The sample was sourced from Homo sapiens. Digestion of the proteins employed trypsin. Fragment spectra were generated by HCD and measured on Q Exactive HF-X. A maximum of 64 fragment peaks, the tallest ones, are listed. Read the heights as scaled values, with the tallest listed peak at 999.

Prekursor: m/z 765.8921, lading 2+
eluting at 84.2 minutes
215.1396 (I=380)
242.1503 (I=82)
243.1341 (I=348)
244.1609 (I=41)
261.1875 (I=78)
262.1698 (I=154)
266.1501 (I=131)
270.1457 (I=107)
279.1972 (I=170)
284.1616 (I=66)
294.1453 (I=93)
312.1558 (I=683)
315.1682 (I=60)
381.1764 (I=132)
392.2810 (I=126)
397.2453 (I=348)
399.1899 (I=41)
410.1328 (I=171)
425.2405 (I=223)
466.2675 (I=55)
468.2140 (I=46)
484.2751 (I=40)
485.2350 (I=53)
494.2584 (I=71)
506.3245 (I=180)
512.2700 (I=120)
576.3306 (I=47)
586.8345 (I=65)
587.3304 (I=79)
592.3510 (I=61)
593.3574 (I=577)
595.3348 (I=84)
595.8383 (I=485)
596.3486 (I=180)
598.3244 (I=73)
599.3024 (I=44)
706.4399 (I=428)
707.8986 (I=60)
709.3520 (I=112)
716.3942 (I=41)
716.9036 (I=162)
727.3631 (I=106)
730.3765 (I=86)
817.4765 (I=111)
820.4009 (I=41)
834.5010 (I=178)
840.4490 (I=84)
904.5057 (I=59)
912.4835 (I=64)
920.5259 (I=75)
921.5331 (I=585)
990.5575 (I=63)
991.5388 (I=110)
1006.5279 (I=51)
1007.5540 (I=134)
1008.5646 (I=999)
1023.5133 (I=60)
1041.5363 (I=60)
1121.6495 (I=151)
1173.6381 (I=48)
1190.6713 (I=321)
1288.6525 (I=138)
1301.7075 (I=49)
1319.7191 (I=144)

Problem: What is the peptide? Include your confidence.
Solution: IES(ph)LSSQLSNLQK(+4)
ID confidence: secure, 99%

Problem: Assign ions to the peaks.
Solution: y2 279.20 | y3 392.28 | y4 506.32 | y5 593.36 | y6 706.44 | y7 834.50 | y8 921.53 | y9 1008.56 | y10 1121.65 | y11 1288.65 | y12++ 709.35 | b2 243.13 | b3 410.13 | y2-H2O 261.19 | y2-NH3 262.17 | y5-NH3 576.33 | y7-NH3 817.48 | y8-NH3 904.51 | y9-H2O 990.56 | y9-NH3 991.54 | y11-H3PO4 1190.67 | y11-H3PO4++ 595.84 | y12-H3PO4 1319.72 | b3-H3PO4 312.16 | b4-H3PO4 425.24 | b5-H3PO4 512.27 | b6-H3PO4 599.30 | b7-H3PO4 727.36 | b8-H3PO4 840.45 | a2 215.14 | precursor-H3PO4++ 716.90 | int QL 242.15 | int LSN 315.17

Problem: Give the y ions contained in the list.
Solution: y2, y3, y4, y5, y6, y7, y8, y9, y10, y11 and y12.

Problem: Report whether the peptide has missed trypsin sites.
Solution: Count: 0.

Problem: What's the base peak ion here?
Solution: Peak at m/z 1008.5646, assigned y9: the last 9 residues (SSQLSNLQK), charge 1+.